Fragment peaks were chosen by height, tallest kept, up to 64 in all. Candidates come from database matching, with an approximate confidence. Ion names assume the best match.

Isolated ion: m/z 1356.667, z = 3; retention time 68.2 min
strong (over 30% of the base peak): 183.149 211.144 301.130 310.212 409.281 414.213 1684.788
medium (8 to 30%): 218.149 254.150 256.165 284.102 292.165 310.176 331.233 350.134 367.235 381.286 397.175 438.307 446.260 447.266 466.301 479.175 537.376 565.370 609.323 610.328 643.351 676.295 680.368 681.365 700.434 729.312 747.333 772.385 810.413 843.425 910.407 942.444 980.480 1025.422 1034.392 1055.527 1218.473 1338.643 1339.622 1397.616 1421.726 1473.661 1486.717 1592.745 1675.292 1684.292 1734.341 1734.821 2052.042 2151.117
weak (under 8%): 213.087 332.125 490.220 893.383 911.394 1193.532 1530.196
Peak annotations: 310.176 -> y2, 643.351 -> y5, 772.385 -> y6, 843.425 -> y7, 980.480 -> y8, 1421.726 -> y11, 2052.042 -> y17, 2151.117 -> y18, 1486.717 -> y25^2, 1592.745 -> y27^2, 1684.788 -> y29^2, 1734.341 -> y30^2, 292.165 -> b2, 700.434 -> b6, 810.413 -> y13-H2O^2, 310.212 -> internal-PLV, 332.125 -> internal-YGE-H2O, 350.134 -> internal-YGE, 397.175 -> internal-PSPD, 409.281 -> internal-PLVV, 438.307 -> internal-KPLV, 479.175 -> internal-YGEE
Top hit: YKPLVVPSPDYGEEEVDVAQ(+0.98)LTTDRWVHAEGYIYK - 75%; or none of these - 25%
Neutral mass: 4066.979 Da

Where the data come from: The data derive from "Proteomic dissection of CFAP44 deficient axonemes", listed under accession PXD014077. The biological source of the sample is Leishmania mexicana MHOM/GT/2001/U1103. Conditions of this sample: strain: MHOM/GT/2001/U1103 Cas9 T7; material: flagellar skeletons (axonemes) of promastigotes; genotype: parental (Cas9 T7); extract: detergent- and salt-insoluble flagellar skeleton fraction. Proteins were digested with trypsin. Instrument = Q Exactive; fragmentation = HCD.